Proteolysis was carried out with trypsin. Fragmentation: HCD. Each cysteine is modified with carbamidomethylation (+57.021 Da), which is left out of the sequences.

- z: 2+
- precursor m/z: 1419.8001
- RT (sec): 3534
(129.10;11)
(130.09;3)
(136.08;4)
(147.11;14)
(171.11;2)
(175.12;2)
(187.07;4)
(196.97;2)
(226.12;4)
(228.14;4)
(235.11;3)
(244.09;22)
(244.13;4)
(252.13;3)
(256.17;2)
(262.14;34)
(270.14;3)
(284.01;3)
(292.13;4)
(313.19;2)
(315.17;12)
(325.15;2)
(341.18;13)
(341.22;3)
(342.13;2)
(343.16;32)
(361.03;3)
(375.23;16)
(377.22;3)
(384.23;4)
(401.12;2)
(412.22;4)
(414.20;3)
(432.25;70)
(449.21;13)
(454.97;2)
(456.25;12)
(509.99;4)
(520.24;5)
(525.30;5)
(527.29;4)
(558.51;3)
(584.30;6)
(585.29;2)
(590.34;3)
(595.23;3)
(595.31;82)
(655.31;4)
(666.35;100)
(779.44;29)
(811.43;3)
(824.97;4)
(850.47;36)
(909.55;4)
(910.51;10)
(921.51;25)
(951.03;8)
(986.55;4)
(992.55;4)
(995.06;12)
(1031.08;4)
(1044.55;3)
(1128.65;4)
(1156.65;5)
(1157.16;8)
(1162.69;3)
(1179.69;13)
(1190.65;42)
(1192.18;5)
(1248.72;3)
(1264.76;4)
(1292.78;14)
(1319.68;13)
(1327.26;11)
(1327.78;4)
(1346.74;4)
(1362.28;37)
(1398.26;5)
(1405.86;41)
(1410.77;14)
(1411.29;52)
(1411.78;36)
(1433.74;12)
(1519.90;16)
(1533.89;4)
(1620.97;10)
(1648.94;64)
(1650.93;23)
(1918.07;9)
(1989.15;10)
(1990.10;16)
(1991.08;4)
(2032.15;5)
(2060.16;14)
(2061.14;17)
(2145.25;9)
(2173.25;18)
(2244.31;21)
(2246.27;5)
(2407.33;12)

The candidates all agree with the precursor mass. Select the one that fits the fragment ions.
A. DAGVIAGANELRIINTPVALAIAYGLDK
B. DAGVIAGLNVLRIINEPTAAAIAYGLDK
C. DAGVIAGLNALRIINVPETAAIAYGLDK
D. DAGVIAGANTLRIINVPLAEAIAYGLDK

Best fit: B
Matches among the b and y ions: 25 for A, 39 for B, 29 for C and 25 for D.

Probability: 99%
Labelled peaks: y1-H2O 129.10; y1-NH3 130.09; Imm-Y 136.08; y1 147.11; int(GL) 171.11; b2 187.07; int(LN) 228.14; int(AY) 235.11; b3 244.09; y2-H2O 244.13; int(PTA-H2O) 252.13; int(AAI) 256.17; y2 262.14; int(PTA) 270.14; int(AYG) 292.13; a4 315.17; b4-H2O 325.15; int(PTAA) 341.18; int(IIN) 341.22; b4 343.16; y3 375.23; int(GLNV) 384.23; int(PTAAA) 412.22; y4 432.25; int(YGLD) 449.21; b5 456.25; int(PTAAAI) 525.30; b6 527.29; b7 584.30; y5 595.31; y6 666.35; y7 779.44; b9 811.43; b16++ 824.97; y8 850.47; b10 910.51; y9 921.51; b19-NH3++ 951.03; b20-NH3++ 986.55; y10 992.55; b20++ 995.06; y22++ 1156.65; y22++ isotope 1157.16; b12 1179.69; y12 1190.65; y23++ 1192.18; y24++ 1248.72; b13 1292.78; y13 1319.68; b27++ 1346.74; y27++ 1362.28; b14 1405.86; precursor-H2O++ 1410.77; precursor-NH3++ 1411.29; y14 1433.74; b15 1519.90; b16 1648.94; b19 1918.07; b20 1989.15; b21 2060.16; a22 2145.25; b22 2173.25; b23 2244.31; b24 2407.33